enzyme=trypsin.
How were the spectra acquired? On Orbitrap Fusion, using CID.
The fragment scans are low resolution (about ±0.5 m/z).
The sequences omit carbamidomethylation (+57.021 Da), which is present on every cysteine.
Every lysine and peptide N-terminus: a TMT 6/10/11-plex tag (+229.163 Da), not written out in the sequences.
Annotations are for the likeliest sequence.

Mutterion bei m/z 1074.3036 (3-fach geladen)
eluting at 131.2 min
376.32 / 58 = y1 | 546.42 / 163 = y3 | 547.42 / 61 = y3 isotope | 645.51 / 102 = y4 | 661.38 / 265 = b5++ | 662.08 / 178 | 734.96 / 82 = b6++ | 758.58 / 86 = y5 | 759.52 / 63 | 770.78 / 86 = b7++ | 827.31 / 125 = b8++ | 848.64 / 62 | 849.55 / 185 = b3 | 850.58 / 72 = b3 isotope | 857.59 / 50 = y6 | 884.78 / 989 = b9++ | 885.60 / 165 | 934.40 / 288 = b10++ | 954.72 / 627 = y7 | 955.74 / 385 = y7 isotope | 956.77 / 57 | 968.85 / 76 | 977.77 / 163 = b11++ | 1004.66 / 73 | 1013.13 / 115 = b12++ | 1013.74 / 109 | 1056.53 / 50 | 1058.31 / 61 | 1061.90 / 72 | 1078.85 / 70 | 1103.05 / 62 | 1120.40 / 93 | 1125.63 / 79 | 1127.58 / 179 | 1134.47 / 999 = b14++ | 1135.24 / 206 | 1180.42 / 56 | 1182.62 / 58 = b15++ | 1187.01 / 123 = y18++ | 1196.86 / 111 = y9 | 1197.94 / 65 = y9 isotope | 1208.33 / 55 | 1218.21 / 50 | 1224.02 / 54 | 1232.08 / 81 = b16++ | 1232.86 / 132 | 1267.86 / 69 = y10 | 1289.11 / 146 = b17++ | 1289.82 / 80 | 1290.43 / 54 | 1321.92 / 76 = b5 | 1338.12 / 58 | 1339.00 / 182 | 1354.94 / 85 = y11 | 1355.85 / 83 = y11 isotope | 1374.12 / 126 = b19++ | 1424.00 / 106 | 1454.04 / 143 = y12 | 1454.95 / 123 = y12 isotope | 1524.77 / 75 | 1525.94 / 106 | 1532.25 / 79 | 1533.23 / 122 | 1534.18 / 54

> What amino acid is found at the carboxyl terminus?
Lysine [K].

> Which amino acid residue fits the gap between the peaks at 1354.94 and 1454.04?
Gap 99.10: valine (V), residue mass 99.07.

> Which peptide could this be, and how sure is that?
FKDKDFALDVSANQPVLVAVK (0.99)